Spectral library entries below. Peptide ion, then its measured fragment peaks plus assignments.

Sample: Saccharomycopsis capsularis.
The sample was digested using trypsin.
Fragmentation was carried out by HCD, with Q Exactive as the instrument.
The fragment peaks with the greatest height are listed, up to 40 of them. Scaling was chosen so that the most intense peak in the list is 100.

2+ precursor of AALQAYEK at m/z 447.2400
101.07, 12 = immonium Q
115.09, 100 = a2
120.08, 14
129.10, 52 = y1-H2O
130.09, 25 = y1-NH3
131.12, 30
136.08, 45 = immonium Y
143.08, 80 = b2
147.11, 56 = y1
149.04, 11
157.13, 25 = internal AL-CO
167.05, 20
185.13, 17 = internal AL
200.14, 73
207.11, 25 = internal AY-CO
211.14, 15
223.06, 12
228.13, 37
235.11, 13 = internal AY
240.13, 12
242.15, 45 = internal LQ
258.14, 49 = y2-H2O
276.16, 29 = y2
277.67, 21
293.11, 19 = internal YE
313.19, 23 = internal ALQ
329.19, 13
334.22, 12
359.03, 18
361.03, 55
439.22, 42 = y3
477.16, 11
510.25, 80 = y4
554.34, 87
620.30, 20 = y5-H2O
621.28, 60 = y5-NH3
638.31, 46 = y5
667.42, 31
751.39, 38 = y6
822.42, 15
ID confidence: 99%

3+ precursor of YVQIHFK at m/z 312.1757
110.07, 21 = immonium H
117.10, 6
119.05, 19
120.08, 7 = immonium F
129.10, 10 = y1-H2O
130.09, 6 = y1-NH3
136.07, 100 = immonium Y
147.04, 13
147.11, 7 = y1
166.06, 3
167.10, 80
194.08, 2
196.14, 3
197.13, 4
211.11, 4
216.12, 3 = y3^2+
223.15, 2 = internal IH-CO
224.14, 2
228.13, 5 = internal VQ
234.12, 2
235.14, 9 = a2
251.15, 9 = internal IH
257.14, 5 = internal HF-CO
276.17, 3 = y2-H2O
285.13, 9 = internal HF
294.18, 12 = y2
303.14, 2
327.69, 5
328.18, 9 = y5-NH3^2+
334.18, 3
361.20, 4
362.18, 7
379.21, 3 = internal QIH
398.22, 3 = internal IHF
431.24, 6 = y3
526.27, 2 = internal QIHF
544.32, 5 = y4
654.36, 2
655.35, 5 = y5-NH3
672.38, 3 = y5
ID confidence: 99%

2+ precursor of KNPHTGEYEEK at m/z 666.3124
102.06, 5 = immonium E
110.07, 12 = immonium H
129.10, 100 = y1-H2O
130.09, 12 = y1-NH3
136.08, 6 = immonium Y
147.11, 21 = y1
184.11, 7
191.08, 4
198.12, 8
208.11, 10
209.09, 13
225.13, 4 = b2-H2O
226.12, 21 = b2-NH3
235.12, 36 = internal PH
239.11, 5 = internal HT
240.13, 8
243.14, 11 = b2
258.14, 26 = y2-H2O
276.15, 16 = y2
285.01, 4
355.07, 6
359.03, 17
389.21, 5
487.71, 12 = y8-H2O^2+
496.72, 18 = y8^2+
504.28, 4
522.23, 4 = internal PHTGE
536.24, 5 = y9-H2O^2+
545.24, 15 = y9^2+
568.26, 6 = y4
657.31, 4 = precursor-H2O^2+
657.80, 6 = precursor-NH3^2+
754.33, 13 = y6
814.33, 7
846.33, 4
855.37, 19 = y7
992.42, 8 = y8
1056.47, 4 = b9
1071.46, 5 = y9-H2O
1089.48, 31 = y9
ID confidence: 99%

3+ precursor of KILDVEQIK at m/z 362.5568
101.07, 37 = immonium Q
101.11, 9 = a1
102.05, 35 = immonium E
110.07, 16
120.08, 94
129.07, 11
129.10, 100 = y1-H2O
130.09, 33 = y1-NH3
131.12, 11
147.11, 49 = y1
170.06, 9
173.13, 19
183.15, 10
197.13, 38
197.16, 35
201.12, 17
214.19, 27 = a2
215.14, 20
221.65, 11
224.18, 9 = b2-H2O
225.12, 29
229.12, 14
237.13, 13
239.15, 16
240.13, 25
242.15, 28
251.05, 28
257.16, 35
258.14, 79
275.17, 24
311.21, 14
339.20, 19
340.18, 12
353.18, 10
357.21, 33
388.25, 27 = y3
442.30, 59 = a4
470.30, 67 = b4
499.28, 44 = y4-H2O
517.29, 59 = y4
ID confidence: 90%
Other contenders: KILDVEIQK (prob. 5%)

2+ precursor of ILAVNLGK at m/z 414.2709
120.08, 4
129.10, 12 = y1-H2O
130.09, 4 = y1-NH3
136.08, 3
143.12, 13 = internal AV-CO
147.11, 9 = y1
157.13, 4 = internal LA-CO
161.08, 3
171.11, 17 = internal AV
175.12, 9
185.13, 4 = internal LA
186.12, 7 = y2-H2O
199.17, 2
199.18, 100 = a2
199.20, 4
200.14, 8 = internal NL-CO
204.13, 26 = y2
214.12, 7 = internal VN
227.17, 24 = b2
228.13, 10 = internal NL
229.12, 3
265.80, 3
285.15, 59 = internal AVN
285.19, 2
298.21, 4 = b3
317.22, 23 = y3
356.19, 5
370.25, 6
396.22, 3
398.24, 9 = internal LAVN
431.26, 22 = y4
455.26, 4
524.26, 3
530.33, 11 = y5
531.33, 4
601.36, 67 = y6
714.44, 15 = y7
715.44, 7
ID confidence: 99%